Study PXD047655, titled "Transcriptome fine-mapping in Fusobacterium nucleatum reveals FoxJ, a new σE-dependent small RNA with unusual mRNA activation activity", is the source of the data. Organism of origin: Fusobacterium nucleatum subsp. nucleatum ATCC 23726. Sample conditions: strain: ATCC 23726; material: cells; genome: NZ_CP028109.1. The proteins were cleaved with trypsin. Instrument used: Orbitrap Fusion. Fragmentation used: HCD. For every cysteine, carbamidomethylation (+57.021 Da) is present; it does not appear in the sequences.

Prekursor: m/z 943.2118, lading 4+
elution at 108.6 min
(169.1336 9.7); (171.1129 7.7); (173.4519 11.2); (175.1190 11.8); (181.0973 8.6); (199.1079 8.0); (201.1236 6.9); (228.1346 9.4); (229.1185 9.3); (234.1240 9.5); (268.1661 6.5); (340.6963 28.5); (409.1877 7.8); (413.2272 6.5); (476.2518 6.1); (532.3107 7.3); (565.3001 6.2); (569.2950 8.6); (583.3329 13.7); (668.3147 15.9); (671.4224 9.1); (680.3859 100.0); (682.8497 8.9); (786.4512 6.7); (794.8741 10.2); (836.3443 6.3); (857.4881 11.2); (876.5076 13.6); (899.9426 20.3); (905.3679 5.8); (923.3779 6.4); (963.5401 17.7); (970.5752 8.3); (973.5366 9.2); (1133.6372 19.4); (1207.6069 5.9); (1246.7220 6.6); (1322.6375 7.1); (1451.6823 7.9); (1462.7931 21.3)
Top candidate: [Gln->pyro-Glu]-QAIPTIQEIHQSDADLLDPLHEDEDSPVPGLTHR
Est. probability: 90%
PTMs: cyclisation to pyroglutamate on the N-terminus; Mass error: -1.3 ppm; Explained intensity: 61%; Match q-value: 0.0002; Stretches of unproven order: Q1-D18, P19-L20, E24-D25, P27-V28, G30-L31, T32-H33
Peak assignments: 680.3859 (y6) | 340.6963 (y6(2+)) | 899.9426 (y16(2+)) | 963.5401 (y9) | 583.3329 (y5) | 876.5076 (y8) | 175.1190 (y1) | 794.8741 (y14(2+)) | 229.1185 (internal DL) | 569.2950 (internal PTIQE) | 181.0973 (internal PT-18) | 199.1079 (internal PT) | 1451.6823 (y13) | 171.1129 (internal GL) | 1322.6375 (y12) | 201.1236 (internal DL-28) | 268.1661 (a3) | 413.2272 (y3) | 476.2518 (b5-18) | 1207.6069 (y11)